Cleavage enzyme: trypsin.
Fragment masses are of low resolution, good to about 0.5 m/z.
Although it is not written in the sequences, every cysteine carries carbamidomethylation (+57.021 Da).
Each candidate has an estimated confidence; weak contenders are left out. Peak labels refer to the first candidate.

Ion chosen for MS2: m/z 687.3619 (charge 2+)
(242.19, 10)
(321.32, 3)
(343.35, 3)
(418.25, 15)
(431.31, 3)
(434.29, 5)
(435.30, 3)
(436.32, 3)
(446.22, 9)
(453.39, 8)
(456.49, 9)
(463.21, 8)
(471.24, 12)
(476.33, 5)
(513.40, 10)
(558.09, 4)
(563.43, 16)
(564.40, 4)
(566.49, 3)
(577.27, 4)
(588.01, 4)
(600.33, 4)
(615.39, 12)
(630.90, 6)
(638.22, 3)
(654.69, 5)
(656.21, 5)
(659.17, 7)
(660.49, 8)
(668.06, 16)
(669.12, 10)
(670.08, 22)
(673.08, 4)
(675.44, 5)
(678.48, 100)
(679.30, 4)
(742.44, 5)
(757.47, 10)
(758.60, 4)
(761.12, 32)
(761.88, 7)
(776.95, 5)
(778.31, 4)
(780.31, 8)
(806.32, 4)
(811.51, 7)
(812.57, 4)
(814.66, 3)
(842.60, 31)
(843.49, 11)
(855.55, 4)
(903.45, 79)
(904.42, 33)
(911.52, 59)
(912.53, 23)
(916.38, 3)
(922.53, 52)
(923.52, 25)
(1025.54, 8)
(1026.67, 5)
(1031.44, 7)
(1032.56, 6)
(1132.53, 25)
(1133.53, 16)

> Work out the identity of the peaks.
- 434.29: y4
- 446.22: b5-NH3
- 456.49: y9++
- 463.21: b5
- 513.40: y10++
- 577.27: y12++
- 600.33: b7-NH3
- 660.49: y6
- 678.48: p-H2O++
- 757.47: y7
- 758.60: y7 isotope
- 814.66: y8
- 911.52: y9
- 912.53: y9 isotope
- 922.53: b10-H2O
- 1025.54: y10
- 1026.67: y10 isotope

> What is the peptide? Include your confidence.
GYGANPGPILASTR
Posterior probability: 0.98
Runners-up: none close

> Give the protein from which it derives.
LEM domain-containing protein (A0A8W8LRI5), residues 18 to 31.

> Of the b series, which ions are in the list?
b5.

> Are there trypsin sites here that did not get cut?
None present.

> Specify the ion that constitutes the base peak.
m/z 678.48 is labelled p-H2O++, which refers to the whole peptide after loss of water.